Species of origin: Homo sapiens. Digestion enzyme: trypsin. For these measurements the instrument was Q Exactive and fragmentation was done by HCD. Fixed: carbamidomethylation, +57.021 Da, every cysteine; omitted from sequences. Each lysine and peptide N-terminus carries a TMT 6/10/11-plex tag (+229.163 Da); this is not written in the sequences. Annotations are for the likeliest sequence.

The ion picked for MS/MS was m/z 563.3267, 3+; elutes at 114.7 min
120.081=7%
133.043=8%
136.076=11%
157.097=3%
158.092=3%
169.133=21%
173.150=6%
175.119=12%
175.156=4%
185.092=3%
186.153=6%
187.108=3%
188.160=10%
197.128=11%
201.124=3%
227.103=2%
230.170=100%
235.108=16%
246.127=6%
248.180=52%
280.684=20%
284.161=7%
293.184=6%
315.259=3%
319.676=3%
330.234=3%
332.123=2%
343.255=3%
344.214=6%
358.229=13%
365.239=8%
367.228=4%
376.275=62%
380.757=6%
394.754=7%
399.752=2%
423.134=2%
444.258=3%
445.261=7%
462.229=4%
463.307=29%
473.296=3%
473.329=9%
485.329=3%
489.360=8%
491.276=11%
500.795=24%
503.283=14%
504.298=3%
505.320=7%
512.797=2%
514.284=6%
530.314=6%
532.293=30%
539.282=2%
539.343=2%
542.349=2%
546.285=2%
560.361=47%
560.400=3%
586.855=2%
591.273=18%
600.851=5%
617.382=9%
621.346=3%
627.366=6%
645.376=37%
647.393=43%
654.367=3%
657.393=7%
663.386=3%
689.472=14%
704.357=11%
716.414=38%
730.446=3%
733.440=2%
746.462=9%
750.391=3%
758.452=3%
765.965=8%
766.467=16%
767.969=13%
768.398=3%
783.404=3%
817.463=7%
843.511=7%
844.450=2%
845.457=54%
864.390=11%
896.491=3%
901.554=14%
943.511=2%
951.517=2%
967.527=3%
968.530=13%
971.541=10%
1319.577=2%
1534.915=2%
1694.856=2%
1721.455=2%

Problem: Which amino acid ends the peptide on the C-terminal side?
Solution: K = lysine.

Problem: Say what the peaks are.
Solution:
376.275 y_1 +K
463.307 y_2 +S
560.361 y_3 +P
280.684 y_3++
647.393 y_4 +S
746.462 y_5 +V
843.511 y_6 +P
358.229 b_1 +Q
445.261 b_2 +S
532.293 b_3 +S
645.376 b_4 +L
716.414 b_5 +A
845.457 b_6 +E
542.349 y_3-H2O
514.284 b_3-H2O
627.366 b_4-H2O
330.234 a_1
504.298 a_3
617.382 a_4
817.463 a_6
284.161 internal PVS
230.170 tag ion

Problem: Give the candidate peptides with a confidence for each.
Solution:
  QSSLAEPVSPSK (near certain, 99%)

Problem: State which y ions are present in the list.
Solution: y1, y2, y3, y4, y5 and y6.

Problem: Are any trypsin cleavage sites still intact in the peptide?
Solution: None.